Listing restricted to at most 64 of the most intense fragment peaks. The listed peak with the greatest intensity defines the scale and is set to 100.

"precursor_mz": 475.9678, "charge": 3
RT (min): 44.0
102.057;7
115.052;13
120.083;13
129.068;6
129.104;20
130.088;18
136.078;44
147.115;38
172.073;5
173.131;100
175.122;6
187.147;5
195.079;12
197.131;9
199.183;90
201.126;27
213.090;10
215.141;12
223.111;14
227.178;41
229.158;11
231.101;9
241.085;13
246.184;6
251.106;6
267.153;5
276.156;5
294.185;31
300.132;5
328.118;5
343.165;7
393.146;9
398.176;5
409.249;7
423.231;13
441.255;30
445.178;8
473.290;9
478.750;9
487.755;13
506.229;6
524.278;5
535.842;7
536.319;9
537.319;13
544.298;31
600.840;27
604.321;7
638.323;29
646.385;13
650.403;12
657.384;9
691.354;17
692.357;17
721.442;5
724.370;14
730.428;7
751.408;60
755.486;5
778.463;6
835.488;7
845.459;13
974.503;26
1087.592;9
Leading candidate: EILTTLGVKPQVK
Probability: 70%
Competing matches: other (prob. 30%)
Neutral mass: 1424.882 Da
What each peak is:
a_1: 102.057
y_1-NH3: 130.088
y_1: 147.115
a_2: 215.141
y_2-NH3: 229.158
y_2: 246.184
y_10²⁺: 535.842
y_7: 755.486

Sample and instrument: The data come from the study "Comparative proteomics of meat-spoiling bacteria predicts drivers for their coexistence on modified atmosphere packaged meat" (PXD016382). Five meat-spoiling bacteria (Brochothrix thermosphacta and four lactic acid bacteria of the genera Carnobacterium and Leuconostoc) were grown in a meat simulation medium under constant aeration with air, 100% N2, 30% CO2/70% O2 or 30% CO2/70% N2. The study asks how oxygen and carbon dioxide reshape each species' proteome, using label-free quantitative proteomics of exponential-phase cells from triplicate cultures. The protease here was trypsin. Data were collected with HCD fragmentation on Q Exactive HF-X.